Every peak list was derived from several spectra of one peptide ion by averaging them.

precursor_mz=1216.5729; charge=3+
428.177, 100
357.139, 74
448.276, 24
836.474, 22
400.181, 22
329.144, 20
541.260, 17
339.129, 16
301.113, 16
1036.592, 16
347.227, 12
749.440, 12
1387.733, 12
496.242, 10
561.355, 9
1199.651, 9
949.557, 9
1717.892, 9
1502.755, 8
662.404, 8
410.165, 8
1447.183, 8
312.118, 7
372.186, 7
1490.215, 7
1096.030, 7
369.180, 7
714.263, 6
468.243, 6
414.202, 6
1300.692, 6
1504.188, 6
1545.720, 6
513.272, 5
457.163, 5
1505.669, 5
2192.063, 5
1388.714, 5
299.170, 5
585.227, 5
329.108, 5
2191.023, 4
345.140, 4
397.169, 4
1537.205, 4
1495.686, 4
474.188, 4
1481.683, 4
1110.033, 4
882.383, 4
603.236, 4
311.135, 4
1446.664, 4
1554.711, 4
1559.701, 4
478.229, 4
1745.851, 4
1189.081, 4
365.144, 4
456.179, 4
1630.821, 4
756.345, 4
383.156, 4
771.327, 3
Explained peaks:
347.227  y3 +LSK
448.276  y4 +T
561.355  y5 +L
662.404  y6 +T
749.440  y7 +S
836.474  y8 +S
949.557  y9 +L
1036.592  y10 +S
1199.651  y11 +Y
1300.692  y12 +T
1387.733  y13 +S
1502.755  y14 +D
1630.821  y15 +K
1717.892  y16 +S
2191.023  y20
1096.030  y20 2+
1189.081  y22 2+ +SV
1446.664  y27 2+
1490.215  y28 2+ +S
357.139  b3 +V(fo)DN
428.177  b4 +A
541.260  b5 +L
756.345  b7 +QS
1481.683  y28-NH3 2+
1545.720  y29-NH3 2+
339.129  b3-H2O
410.165  b4-H2O
329.144  a3
400.181  a4
513.272  a5
299.170  internal NAL
301.113  internal DNA
345.140  internal SQE
414.202  internal DNAL
474.188  internal TEQD
1388.714  y13 isotope
1447.183  y27 2+ isotope
Top candidate: V(fo)DNALQSGNSQESVTEQDSKDSTYSLSSTLTLSK
Est. probability: 99%
Lower-ranked matches: none in contention
Formula: C149H243N41O65 | Share of listed intensity explained: 79% | Residues whose order the peaks leave open: V1-N3, G8-E12, S13-V14, T15-D18, L32-K34

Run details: The spectra were recorded with HCD fragmentation.